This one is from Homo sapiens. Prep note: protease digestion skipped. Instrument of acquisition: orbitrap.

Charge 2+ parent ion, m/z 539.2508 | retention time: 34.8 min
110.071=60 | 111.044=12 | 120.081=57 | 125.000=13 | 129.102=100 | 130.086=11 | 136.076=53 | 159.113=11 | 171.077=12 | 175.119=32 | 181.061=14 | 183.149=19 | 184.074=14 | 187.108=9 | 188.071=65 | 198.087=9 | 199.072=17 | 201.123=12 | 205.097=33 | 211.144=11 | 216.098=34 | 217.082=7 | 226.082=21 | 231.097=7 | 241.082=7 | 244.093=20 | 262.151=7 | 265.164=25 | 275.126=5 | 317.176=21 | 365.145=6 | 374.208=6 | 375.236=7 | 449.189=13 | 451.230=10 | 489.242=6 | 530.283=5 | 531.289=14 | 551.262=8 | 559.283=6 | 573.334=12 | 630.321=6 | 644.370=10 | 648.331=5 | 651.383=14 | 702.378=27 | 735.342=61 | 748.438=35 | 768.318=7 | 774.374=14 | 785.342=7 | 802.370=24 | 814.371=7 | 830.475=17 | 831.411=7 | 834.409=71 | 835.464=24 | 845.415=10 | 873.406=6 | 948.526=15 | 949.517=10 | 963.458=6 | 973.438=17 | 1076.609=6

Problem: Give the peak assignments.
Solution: 205.097 y1 +W; 735.342 y6; 834.409 y7 +V; 963.458 y8 +E; 244.093 b2 +NE; 802.370 b7; 873.406 b8 +A; 226.082 b2-H2O; 785.342 b7-NH3; 216.098 a2; 774.374 a7; 845.415 a8

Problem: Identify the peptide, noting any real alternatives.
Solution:
* NEVSRSEAW - 0.99